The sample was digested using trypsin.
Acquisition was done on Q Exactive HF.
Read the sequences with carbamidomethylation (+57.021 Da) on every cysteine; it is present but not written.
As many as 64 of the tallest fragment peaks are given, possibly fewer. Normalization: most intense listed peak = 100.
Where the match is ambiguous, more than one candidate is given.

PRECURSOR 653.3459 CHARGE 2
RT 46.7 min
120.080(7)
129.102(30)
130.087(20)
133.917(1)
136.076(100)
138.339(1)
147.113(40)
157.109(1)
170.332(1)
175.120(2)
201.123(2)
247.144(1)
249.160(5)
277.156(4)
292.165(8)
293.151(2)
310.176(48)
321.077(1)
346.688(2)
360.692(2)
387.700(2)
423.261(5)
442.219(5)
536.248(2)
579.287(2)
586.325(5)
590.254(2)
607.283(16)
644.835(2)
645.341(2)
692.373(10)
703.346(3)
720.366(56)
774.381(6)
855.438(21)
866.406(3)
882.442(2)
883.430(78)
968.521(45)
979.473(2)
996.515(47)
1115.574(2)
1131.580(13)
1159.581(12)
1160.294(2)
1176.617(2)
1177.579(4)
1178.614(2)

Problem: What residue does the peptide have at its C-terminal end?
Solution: K, that is, lysine.

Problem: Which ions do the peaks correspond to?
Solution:
y_1 +K 147.113
y_2 +Y 310.176
y_3 +I 423.261
y_4 +Y 586.325
b_4 536.248
b_5 +A 607.283
b_6 +I 720.366
b_7 +Y 883.430
b_7^2+ 442.219
b_8 +I 996.515
b_9 +Y 1159.581
y_1-H2O 129.102
y_1-NH3 130.087
y_2-H2O 292.165
y_2-NH3 293.151
y_9-H2O 1131.580
b_5-NH3 590.254
b_6-NH3 703.346
b_7-NH3 866.406
a_5 579.287
a_6 692.373
a_7 855.438
a_8 968.521
parent-NH3^2+ 644.835
int IY-CO 249.160
int IY 277.156
immonium Y 136.076
parent-NH3^2+ 13C 645.341

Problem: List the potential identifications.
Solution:
  RESYAIYIYK	high

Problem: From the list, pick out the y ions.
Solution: y1, y2, y3 and y4.